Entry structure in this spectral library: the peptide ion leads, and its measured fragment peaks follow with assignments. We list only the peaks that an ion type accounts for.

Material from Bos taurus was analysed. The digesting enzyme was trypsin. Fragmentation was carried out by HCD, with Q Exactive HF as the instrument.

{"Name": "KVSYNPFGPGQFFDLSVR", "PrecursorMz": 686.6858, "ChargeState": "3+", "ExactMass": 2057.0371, "mzs": [120.081, 136.076, 158.092, 172.108, 175.118, 211.146, 212.103, 274.188, 283.140, 340.159, 361.222, 474.304, 478.268, 574.791, 575.284, 583.300, 589.331, 592.308, 736.397, 836.430, 883.466, 893.456, 994.499, 1011.526, 1047.531, 1051.516, 1068.546, 1147.579, 1165.595, 1175.580, 1205.611, 1222.623], "intensities": [787, 255, 83, 193, 482, 95, 136, 87, 327, 116, 196, 634, 93, 97, 540, 165, 670, 611, 996, 259, 1000, 426, 86, 212, 121, 146, 434, 113, 330, 132, 94, 503], "annotation": ["imm. F", "imm. Y", "y1-NH3", "y3-H2O 2+", "y1", "b2-NH3", "int. GPG", "y2", "int. PGQ", "int. GPGQ", "y3", "y4", "b4", "y10-NH3 2+", "b5-NH3", "y10 2+", "y5", "b5", "y6", "b7", "y7", "b8", "y8-NH3", "y8", "b10", "y9-NH3", "y9", "y10-H2O", "y10", "b11", "y11-NH3", "y11"]}
Assignment confidence: high, 99%

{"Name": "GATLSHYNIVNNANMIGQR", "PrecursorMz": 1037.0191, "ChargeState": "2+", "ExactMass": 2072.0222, "mzs": [110.071, 175.119, 186.087, 212.103, 225.098, 230.114, 273.136, 301.129, 325.185, 360.199, 388.159, 412.215, 430.225, 473.287, 528.252, 539.291, 549.277, 567.286, 587.292, 604.323, 701.329, 702.353, 712.337, 718.370, 730.353, 789.401, 813.889, 814.396, 816.397, 822.409, 826.380, 844.396, 865.928, 886.414, 903.441, 922.455, 929.483, 957.473, 1000.467, 1017.484, 1028.004, 1028.510, 1039.532, 1056.551, 1099.534, 1116.552, 1170.579, 1229.641, 1326.656, 1343.680, 1355.659, 1489.715, 1506.746, 1643.810, 1713.822, 1730.859], "intensities": [258, 274, 57, 144, 179, 403, 69, 102, 69, 307, 101, 79, 60, 142, 61, 337, 311, 398, 48, 308, 97, 227, 83, 141, 390, 144, 47, 72, 59, 206, 66, 308, 87, 53, 250, 77, 85, 289, 52, 597, 117, 382, 47, 179, 77, 850, 56, 367, 112, 1000, 118, 136, 932, 298, 98, 231], "annotation": ["imm. H", "y1", "int. NA", "b3-H2O", "int. SH", "b3", "int. HY-CO", "int. HY", "b4-H2O", "y3", "int. SHY", "b5-H2O", "b5", "y4", "int. HYNI", "a6", "b6-H2O", "b6", "y5-NH3", "y5", "y6-NH3", "a7", "b7-H2O", "y6", "b7", "y7", "y14-NH3 2+", "y14-NH3 2+ isotope", "a8", "y14 2+", "b8-H2O", "b8", "y15 2+", "y8-NH3", "y8", "y16 2+", "a9", "b9", "y9-NH3", "y9", "parent-H2O 2+", "parent-NH3 2+", "b10-NH3", "b10", "y10-NH3", "y10", "b11", "y11", "y12-NH3", "y12", "b13", "y13-NH3", "y13", "y14", "b16", "y15"]}
Assignment confidence: high, 99%

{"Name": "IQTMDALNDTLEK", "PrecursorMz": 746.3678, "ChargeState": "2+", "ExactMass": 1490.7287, "mzs": [129.102, 130.086, 147.113, 225.124, 242.150, 258.148, 300.155, 325.189, 343.198, 389.239, 490.288, 605.303, 719.353, 737.377, 832.442, 903.477, 1018.500, 1149.542, 1250.590], "intensities": [255, 90, 285, 314, 656, 85, 96, 108, 125, 171, 192, 274, 344, 157, 299, 327, 438, 357, 1000], "annotation": ["y1-H2O", "y1-NH3", "y1", "b2-NH3", "b2", "y2-H2O", "int. DAL", "b3-H2O", "b3", "y3", "y4", "y5", "y6", "parent-H2O 2+", "y7", "y8", "y9", "y10", "y11"]}
Assignment confidence: high, 99%